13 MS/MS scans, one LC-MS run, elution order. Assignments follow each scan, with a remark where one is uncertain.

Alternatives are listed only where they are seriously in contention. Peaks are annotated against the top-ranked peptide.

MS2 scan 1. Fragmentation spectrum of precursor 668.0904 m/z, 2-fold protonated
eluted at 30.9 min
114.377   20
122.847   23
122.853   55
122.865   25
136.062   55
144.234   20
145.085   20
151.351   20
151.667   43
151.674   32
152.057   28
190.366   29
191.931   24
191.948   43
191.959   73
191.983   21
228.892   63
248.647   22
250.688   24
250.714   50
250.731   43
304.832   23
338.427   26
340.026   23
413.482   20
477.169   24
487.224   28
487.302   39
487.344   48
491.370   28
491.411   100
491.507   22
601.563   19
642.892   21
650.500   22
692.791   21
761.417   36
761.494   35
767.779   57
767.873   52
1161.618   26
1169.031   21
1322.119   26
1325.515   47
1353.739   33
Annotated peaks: nothing assigned
Proposed sequence: no reliable match
Measured neutral mass: 1334.166 Da

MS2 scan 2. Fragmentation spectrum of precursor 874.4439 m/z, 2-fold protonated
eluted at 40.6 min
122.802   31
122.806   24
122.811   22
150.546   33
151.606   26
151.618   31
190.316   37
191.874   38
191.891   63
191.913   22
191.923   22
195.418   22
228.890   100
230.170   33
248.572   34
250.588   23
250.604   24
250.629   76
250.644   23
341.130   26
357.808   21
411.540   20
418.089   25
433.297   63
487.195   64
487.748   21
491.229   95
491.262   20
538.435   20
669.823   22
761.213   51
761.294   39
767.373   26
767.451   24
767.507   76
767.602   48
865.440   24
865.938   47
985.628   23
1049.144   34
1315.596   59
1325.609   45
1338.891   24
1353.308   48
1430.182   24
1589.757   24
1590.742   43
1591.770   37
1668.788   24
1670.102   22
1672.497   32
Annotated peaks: nothing assigned
Proposed sequence: none found
Measured neutral mass: 1746.873 Da

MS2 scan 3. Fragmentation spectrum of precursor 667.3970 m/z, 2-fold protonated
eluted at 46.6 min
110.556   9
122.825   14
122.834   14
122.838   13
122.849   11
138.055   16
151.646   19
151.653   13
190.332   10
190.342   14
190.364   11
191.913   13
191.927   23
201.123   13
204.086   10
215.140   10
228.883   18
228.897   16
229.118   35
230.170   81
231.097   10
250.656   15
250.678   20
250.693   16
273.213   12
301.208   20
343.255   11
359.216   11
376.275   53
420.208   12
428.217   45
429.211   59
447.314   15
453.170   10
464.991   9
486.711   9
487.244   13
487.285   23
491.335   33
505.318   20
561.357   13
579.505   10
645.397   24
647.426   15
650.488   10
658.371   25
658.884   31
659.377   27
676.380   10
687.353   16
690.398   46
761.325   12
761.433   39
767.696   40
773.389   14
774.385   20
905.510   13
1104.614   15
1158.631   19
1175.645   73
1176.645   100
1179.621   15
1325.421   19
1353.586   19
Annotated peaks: 376.28 -> y1+, 447.31 -> y2+, 647.43 -> y4+, 905.51 -> y6+, 301.21 -> b1+, 687.35 -> b4+, 774.39 -> b5+, 273.21 -> a1+, 658.88 -> p-NH3++, 230.17 -> intact tag
Proposed sequence: (tmt)-AQEESIAK(tmt)
Assignment confidence: more likely than not
Measured neutral mass: 1332.779 Da

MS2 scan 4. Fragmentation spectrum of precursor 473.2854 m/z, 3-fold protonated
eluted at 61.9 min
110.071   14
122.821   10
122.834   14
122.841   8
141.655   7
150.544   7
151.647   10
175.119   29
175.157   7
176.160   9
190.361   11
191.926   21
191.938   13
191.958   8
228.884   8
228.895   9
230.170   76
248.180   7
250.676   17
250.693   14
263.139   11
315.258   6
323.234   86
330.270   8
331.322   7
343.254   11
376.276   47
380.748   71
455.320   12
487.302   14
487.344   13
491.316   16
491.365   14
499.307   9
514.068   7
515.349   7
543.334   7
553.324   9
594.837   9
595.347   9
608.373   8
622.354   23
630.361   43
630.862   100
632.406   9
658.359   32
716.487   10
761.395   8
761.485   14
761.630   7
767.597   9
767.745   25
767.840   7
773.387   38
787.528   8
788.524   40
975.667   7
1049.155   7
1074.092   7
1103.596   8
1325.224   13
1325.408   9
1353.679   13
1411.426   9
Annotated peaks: 175.12 -> y1+, 323.23 -> y3++, 380.75 -> y4++, 343.25 -> b1+, 543.33 -> b3+, 658.36 -> b4+, 773.39 -> b5+, 315.26 -> a1+, 630.36 -> a4+, 230.17 -> intact tag
Proposed sequence: (tmt)-IEADDLK(tmt)R
Assignment confidence: about even
Measured neutral mass: 1416.834 Da

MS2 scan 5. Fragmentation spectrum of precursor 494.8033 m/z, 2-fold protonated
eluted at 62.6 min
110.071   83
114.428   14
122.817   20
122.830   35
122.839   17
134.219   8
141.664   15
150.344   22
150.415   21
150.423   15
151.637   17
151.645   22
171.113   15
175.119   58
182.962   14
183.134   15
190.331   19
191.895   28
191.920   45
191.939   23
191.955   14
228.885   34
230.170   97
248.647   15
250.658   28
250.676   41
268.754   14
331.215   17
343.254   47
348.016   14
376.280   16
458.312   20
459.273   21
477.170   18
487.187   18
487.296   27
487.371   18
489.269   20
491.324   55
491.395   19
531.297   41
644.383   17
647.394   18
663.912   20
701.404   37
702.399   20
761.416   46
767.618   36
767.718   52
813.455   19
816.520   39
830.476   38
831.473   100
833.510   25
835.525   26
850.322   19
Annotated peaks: 175.12 -> y1+, 458.31 -> y4+, 331.22 -> b1+, 531.30 -> b3+, 644.38 -> b4+, 701.40 -> b5+, 230.17 -> intact tag
Proposed sequence: (tmt)-TAELGLR
Assignment confidence: about even
Measured neutral mass: 987.592 Da

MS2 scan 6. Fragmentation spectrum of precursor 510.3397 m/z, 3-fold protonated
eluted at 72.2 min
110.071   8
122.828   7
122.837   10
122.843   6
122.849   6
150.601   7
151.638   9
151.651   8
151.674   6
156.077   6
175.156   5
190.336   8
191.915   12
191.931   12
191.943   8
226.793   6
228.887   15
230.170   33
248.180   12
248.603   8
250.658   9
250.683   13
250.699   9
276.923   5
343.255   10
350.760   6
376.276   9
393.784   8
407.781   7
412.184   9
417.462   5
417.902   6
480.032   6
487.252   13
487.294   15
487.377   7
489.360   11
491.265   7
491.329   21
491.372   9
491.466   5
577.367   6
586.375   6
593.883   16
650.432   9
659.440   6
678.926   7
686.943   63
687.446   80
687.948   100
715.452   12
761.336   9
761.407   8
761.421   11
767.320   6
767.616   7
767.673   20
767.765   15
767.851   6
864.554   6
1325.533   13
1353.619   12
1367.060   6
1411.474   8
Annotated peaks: 376.28 -> y1+, 489.36 -> y2+, 715.45 -> y4+, 350.76 -> b2++, 407.78 -> b3++, 577.37 -> b6++, 230.17 -> intact tag
Proposed sequence: (tmt)-K(tmt)LNEPLK(tmt)
Assignment confidence: less likely
Runners-up: (tmt)-K(tmt)IQPDLK(tmt) (less likely)
Measured neutral mass: 1527.997 Da

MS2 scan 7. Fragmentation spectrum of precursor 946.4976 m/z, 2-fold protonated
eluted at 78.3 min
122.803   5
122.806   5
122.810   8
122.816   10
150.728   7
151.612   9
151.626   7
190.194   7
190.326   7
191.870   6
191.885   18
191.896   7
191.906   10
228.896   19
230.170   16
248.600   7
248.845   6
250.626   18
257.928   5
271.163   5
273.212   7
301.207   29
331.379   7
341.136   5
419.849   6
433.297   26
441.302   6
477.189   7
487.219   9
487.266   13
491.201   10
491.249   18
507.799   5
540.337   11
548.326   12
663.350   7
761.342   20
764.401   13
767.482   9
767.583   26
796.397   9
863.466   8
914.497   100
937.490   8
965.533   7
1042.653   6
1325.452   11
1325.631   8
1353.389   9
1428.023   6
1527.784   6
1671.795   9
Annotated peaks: 433.30 -> y2+, 548.33 -> y3+, 663.35 -> y4+, 764.40 -> y5+, 863.47 -> y6+, 796.40 -> y13++, 301.21 -> b1+, 540.34 -> b4+, 914.50 -> b7+, 1527.78 -> y13-CH4SO+, 965.53 -> b8-CH4SO+, 273.21 -> a1+, 441.30 -> a3+, 937.49 -> p-H2O++, 230.17 -> intact tag
Proposed sequence: (tmt)-APAALNM(ox)DVTDDGK(tmt)
Assignment confidence: almost certain
Monoisotopic mass: 1890.9763 Da
Precursor mass error: +2.3 ppm
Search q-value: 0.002
Protein match: Formate--tetrahydrofolate ligase (fhs, A0AAP8J335)
Position in protein: 539-552
Measured neutral mass: 1890.981 Da

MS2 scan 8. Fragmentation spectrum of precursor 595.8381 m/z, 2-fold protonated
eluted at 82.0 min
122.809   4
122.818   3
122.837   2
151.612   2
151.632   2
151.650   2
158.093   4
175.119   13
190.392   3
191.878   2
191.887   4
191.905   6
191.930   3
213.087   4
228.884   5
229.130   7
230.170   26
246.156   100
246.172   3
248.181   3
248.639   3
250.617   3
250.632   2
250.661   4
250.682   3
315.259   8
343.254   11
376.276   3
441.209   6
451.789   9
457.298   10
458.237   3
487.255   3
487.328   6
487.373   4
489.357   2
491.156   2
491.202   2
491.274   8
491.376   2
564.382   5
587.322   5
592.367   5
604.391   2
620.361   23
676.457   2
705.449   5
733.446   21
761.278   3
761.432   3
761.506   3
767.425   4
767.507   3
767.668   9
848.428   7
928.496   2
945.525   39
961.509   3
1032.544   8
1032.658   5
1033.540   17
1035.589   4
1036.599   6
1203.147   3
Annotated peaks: 175.12 -> y1+, 246.16 -> y2+, 458.24 -> y4+, 848.43 -> y7+, 343.25 -> b1+, 457.30 -> b2+, 620.36 -> b3+, 733.45 -> b4+, 945.53 -> b6+, 158.09 -> y1-NH3+, 229.13 -> y2-NH3+, 441.21 -> y4-NH3+, 928.50 -> b6-NH3+, 315.26 -> a1+, 592.37 -> a3+, 705.45 -> a4+, 587.32 -> p-NH3++, 213.09 -> int. PD, 230.17 -> intact tag
Proposed sequence: (tmt)-INYIPDAR
Assignment confidence: more likely than not
Measured neutral mass: 1189.662 Da

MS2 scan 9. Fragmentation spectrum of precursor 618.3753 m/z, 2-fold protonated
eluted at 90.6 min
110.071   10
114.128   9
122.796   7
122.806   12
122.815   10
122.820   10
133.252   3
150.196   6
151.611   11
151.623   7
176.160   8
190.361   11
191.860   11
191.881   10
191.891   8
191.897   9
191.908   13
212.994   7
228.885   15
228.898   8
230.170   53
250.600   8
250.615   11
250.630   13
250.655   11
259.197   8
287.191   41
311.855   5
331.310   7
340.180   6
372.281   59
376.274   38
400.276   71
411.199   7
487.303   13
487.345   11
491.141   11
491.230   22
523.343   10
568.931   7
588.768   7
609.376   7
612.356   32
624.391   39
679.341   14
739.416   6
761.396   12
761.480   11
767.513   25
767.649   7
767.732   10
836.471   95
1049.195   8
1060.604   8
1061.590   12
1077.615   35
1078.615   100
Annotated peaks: 376.27 -> y1+, 523.34 -> y2+, 624.39 -> y3+, 739.42 -> y4+, 836.47 -> y5+, 287.19 -> b1+, 400.28 -> b2+, 612.36 -> b4+, 259.20 -> a1+, 372.28 -> a2+, 230.17 -> intact tag
Proposed sequence: (tmt)-GIPDTFK(tmt)
Assignment confidence: highly likely
Monoisotopic mass: 1234.7327 Da
Precursor mass error: +2.7 ppm
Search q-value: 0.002
Measured neutral mass: 1234.736 Da

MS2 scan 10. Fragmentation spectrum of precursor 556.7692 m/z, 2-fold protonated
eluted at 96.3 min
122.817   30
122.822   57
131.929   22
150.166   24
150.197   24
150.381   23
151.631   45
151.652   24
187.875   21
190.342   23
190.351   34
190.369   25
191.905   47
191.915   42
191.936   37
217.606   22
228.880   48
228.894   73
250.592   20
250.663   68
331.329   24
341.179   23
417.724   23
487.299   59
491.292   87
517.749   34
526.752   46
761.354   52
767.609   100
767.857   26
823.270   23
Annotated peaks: nothing assigned
Proposed sequence: not identified
Measured neutral mass: 1111.524 Da

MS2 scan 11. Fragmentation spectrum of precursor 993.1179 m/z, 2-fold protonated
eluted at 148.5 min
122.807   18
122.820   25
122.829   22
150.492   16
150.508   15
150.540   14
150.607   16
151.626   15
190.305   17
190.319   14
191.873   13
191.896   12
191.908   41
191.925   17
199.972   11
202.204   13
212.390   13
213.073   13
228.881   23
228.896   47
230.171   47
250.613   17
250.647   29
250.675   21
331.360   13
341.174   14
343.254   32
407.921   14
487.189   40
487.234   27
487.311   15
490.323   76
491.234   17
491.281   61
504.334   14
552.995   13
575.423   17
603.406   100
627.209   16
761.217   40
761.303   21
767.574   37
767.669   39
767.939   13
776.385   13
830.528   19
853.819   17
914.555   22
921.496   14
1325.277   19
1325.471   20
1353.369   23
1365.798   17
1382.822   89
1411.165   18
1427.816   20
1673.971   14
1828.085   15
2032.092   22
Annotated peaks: 504.33 -> y2+, 830.53 -> y5+, 343.25 -> b1+, 490.32 -> b2+, 603.41 -> b3+, 914.56 -> b6+, 1382.82 -> b10+, 487.31 -> y2-NH3+, 1365.80 -> b10-NH3+, 230.17 -> intact tag
Proposed sequence: (tmt)-LFIPVDQLNLVQK(tmt)
Assignment confidence: more likely than not
Measured neutral mass: 1984.221 Da

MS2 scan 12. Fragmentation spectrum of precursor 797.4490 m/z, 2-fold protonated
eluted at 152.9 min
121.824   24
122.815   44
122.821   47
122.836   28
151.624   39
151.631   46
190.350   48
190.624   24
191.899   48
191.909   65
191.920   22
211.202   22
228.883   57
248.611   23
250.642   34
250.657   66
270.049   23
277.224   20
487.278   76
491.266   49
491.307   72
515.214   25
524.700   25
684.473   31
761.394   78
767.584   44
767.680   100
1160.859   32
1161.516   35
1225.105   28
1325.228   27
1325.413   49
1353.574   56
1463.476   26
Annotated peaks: nothing assigned
Proposed sequence: no confident match
Measured neutral mass: 1592.883 Da

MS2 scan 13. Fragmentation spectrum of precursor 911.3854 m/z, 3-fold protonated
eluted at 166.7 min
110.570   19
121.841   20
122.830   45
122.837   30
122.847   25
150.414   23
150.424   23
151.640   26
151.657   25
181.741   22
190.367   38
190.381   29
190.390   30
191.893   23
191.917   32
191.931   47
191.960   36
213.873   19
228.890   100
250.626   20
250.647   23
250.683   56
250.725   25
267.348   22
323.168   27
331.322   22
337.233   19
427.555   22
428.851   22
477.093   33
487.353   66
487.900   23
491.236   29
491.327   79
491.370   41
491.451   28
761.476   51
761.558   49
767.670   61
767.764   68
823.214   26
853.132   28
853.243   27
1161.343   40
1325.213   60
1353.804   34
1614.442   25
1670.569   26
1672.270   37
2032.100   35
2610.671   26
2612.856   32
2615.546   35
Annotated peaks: nothing assigned
Proposed sequence: not identified
Measured neutral mass: 2731.134 Da

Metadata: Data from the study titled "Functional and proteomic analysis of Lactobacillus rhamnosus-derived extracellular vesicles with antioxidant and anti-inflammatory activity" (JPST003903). Taxonomy: Lacticaseibacillus rhamnosus. Proteolytic enzyme: trypsin. Fragmentation by HCD.